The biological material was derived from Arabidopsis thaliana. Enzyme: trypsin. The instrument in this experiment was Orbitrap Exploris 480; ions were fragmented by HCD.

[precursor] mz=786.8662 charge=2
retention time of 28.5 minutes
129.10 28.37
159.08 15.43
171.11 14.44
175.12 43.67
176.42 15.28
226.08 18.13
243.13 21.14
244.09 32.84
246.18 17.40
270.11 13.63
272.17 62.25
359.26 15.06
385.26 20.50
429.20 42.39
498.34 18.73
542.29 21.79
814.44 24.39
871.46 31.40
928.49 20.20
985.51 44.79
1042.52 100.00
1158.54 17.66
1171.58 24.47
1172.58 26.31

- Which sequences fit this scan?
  {"ASENEGGGGGGSDLLPR": 0.99}

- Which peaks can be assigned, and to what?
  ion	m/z
b2	159.08
y1	175.12
internal-EN-H2O	226.08
internal-EN	244.09
b3-H2O	270.11
y2	272.17
y3	385.26
y4	498.34
y8	814.44
y9	871.46
y10	928.49
y11	985.51
y12	1042.52
y13	1171.58